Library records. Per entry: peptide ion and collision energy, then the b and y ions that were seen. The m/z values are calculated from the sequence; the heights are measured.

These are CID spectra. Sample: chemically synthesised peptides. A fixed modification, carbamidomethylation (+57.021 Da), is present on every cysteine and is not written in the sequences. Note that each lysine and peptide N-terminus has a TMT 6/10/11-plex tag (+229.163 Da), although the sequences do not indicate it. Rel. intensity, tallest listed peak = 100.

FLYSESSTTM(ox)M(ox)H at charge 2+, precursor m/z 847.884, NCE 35
303.112 18 y2
377.239 30 b1
413.657 2 y7^2+
450.148 24 y3
490.323 49 b2
521.694 2 y9^2+
551.195 29 y4
652.243 24 y5
653.386 81 b3
659.768 2 y11^2+
739.275 33 y6
740.418 45 b4
826.307 68 y7
869.461 100 b5
955.350 11 y8
956.493 76 b6
1042.382 35 y9
1043.525 54 b7
1144.572 64 b8
1205.445 26 y10
1245.620 50 b9
1318.529 16 y11
1392.655 53 b10
1539.691 59 b11

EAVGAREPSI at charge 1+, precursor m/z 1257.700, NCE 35
359.213 3 b1
430.250 7 b2
529.318 13 b3
586.340 12 b4
601.330 3 y5
657.377 12 b5
672.367 3 y6
729.389 3 y7
813.478 31 b6
828.457 4 y8
899.495 100 y9
942.521 51 b7
1126.605 12 b9

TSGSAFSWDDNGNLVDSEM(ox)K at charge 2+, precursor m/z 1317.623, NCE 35
376.276 4 y1
418.250 3 b2
475.271 3 b3
523.311 4 y2
562.303 9 b4
633.341 19 b5
652.354 3 y3
676.340 28 y10^2+
739.386 46 y4
780.409 30 b6
791.367 7 y12^2+
854.413 19 y5
867.441 17 b7
953.481 9 y6
1053.520 9 b8
1066.565 8 y7
1168.547 84 b9
1180.608 3 y8
1237.630 23 y9
1283.574 100 b10
1351.672 45 y10
1397.617 9 b11
1454.639 5 b12
1466.699 32 y11
1568.682 10 b13
1581.726 9 y12
1681.766 7 b14
1767.806 6 y13
1780.834 15 b15
1854.838 9 y14
1895.861 59 b16
1982.893 1 b17

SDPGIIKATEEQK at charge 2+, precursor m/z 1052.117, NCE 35
376.276 2 y1
432.229 17 b2
504.334 3 y2
586.303 1 b4
633.377 3 y3
646.385 1 y7^2+
671.411 1 b9^2+
699.387 3 b5
702.927 2 y8^2+
759.469 2 y9^2+
762.419 1 y4
800.453 1 b11^2+
812.472 2 b6
836.506 100 y11^2+
863.467 4 y5
864.483 3 b12^2+
894.019 3 y12^2+
934.504 5 y6
1169.729 4 b7
1240.767 1 b8
1291.762 3 y7
1404.846 3 y8
1470.857 2 b10
1517.930 3 y9
1599.899 2 b11
1672.005 15 y11
1727.958 1 b12

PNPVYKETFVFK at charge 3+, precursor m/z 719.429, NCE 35
376.276 26 y1
441.266 14 b2
500.289 1 y6^2+
523.344 22 y2
538.319 2 b3
579.358 15 b6^2+
622.413 15 y3
637.387 8 b4
643.879 20 b7^2+
678.918 14 y7^2+
694.403 20 b8^2+
760.450 14 y8^2+
767.937 15 b9^2+
769.481 40 y4
800.450 5 b5
809.984 2 y9^2+
817.471 27 b10^2+
858.510 58 y10^2+
870.529 14 y5
891.006 24 b11^2+
915.532 8 y11^2+
999.571 100 y6
1519.892 1 y8

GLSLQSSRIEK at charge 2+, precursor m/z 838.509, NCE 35
287.192 15 b1
376.276 89 y1
400.276 25 b2
431.271 2 y5^2+
474.787 5 y6^2+
487.308 47 b3
505.318 17 y2
529.811 7 b8^2+
538.817 10 y7^2+
586.353 25 b9^2+
595.359 12 y8^2+
600.392 27 b4
618.402 38 y3
638.875 9 y9^2+
650.875 95 b10^2+
695.417 15 y10^2+
728.450 57 b5
774.503 65 y4
815.482 43 b6
861.536 16 y5
902.514 10 b7
948.568 26 y6
1058.616 23 b8
1076.626 23 y7
1171.700 12 b9
1189.710 15 y8
1276.742 44 y9
1300.742 100 b10
1389.826 7 y10